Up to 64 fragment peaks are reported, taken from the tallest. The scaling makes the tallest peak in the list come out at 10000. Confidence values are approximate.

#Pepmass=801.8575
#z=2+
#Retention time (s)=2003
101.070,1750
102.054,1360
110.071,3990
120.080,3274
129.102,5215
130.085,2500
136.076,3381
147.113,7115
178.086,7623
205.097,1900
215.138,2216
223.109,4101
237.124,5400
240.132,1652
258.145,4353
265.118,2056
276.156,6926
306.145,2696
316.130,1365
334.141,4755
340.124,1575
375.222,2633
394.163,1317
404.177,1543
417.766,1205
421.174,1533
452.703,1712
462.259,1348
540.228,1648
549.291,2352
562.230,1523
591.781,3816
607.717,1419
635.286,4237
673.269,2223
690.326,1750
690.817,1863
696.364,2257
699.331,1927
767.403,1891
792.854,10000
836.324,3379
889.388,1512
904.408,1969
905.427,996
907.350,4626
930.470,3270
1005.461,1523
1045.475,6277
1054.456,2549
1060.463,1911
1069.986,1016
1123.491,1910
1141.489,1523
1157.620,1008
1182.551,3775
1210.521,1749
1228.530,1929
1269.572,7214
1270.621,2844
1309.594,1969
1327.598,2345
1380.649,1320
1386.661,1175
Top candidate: [Acetyl]-YQSHDYAFSSVEK - confident, 99%
Mods: acetylation on the N-terminus
Theoretical neutral mass: 1601.6998 Da
Matched intensity: 70%
Protein match: Prenylcysteine oxidase 1 (PCYOX1, Q9UHG3)
Protein positions: 169-181
Taxon: Homo sapiens
Order not fixed by the main ion series: none
Peak assignments:
792.85  precursor-H2O^2
178.09  a1
1269.57  y11
147.11  y1
276.16  y2
1045.48  y9
129.10  y1-H2O
334.14  b2
907.35  b7
258.15  y2-H2O
635.29  y11^2
110.07  imm(H)
591.78  y10^2
1182.55  y10
136.08  imm(Y)
836.32  b6
120.08  imm(F)
930.47  y8
306.15  a2
375.22  y3
130.09  y1-NH3
549.29  y5
696.36  y6
673.27  b5
699.33  y12^2
767.40  y7
690.82  y12-NH3^2
101.07  imm(Q)
690.33  y12-H2O^2
540.23  b4-H2O
340.12  internal-SHD
421.17  b3
562.23  b9-H2O^2
316.13  b2-H2O
102.05  imm(E)
462.26  y4

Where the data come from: Species: Homo sapiens. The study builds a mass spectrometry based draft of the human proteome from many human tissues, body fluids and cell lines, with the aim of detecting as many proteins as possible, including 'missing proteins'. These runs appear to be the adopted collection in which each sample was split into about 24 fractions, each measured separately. Protein digestion was performed with trypsin. Ion dissociation was performed by HCD.